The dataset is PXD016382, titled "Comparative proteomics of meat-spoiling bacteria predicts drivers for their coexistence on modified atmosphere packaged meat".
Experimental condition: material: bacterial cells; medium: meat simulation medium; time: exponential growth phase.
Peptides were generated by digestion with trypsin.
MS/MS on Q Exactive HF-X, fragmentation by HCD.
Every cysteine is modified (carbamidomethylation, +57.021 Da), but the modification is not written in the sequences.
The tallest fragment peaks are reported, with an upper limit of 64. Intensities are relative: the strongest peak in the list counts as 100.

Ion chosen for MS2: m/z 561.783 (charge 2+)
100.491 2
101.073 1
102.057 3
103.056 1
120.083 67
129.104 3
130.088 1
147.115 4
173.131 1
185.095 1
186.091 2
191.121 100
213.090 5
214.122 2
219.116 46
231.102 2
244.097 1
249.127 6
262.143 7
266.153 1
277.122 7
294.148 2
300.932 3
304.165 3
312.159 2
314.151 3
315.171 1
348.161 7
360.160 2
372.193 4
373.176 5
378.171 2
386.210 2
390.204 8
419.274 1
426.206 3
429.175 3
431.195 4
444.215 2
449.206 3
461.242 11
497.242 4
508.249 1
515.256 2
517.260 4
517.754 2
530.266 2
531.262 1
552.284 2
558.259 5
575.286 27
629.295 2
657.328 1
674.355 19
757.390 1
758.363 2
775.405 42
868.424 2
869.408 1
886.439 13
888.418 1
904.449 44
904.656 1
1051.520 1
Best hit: AFETVNAQDK
Probability correct: 0.99
PTMs: none
Molecular formula: C48H75N13O18
Monoisotopic mass: 1121.5353 Da
Matched intensity: 91%
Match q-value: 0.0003
Organism: Brochothrix thermosphacta
Observed mass: 1121.551 Da
What each peak is:
* 101.073 = imm Q
* 102.057 = imm E
* 120.083 = imm F
* 129.104 = y1-H2O
* 130.088 = y1-NH3
* 147.115 = y1
* 186.091 = internal NA
* 191.121 = a2
* 213.090 = internal ET-H2O
* 214.122 = internal VN
* 219.116 = b2
* 231.102 = internal ET
* 244.097 = internal QD
* 249.127 = internal FE-CO
* 262.143 = y2
* 277.122 = internal FE
* 314.151 = internal NAQ
* 315.171 = internal TVN
* 348.161 = b3
* 360.160 = internal FET-H2O
* 372.193 = y3-H2O
* 373.176 = y3-NH3
* 378.171 = internal FET
* 386.210 = internal TVNA
* 390.204 = y3
* 431.195 = b4-H2O
* 444.215 = y4-NH3
* 449.206 = b4
* 461.242 = y4
* 517.260 = y9-H2O²⁺
* 517.754 = y9-NH3²⁺
* 530.266 = b5-H2O
* 558.259 = y5-NH3
* 575.286 = y5
* 657.328 = y6-NH3
* 674.355 = y6
* 757.390 = y7-H2O
* 775.405 = y7
* 886.439 = y8-H2O
* 904.449 = y8
* 1051.520 = y9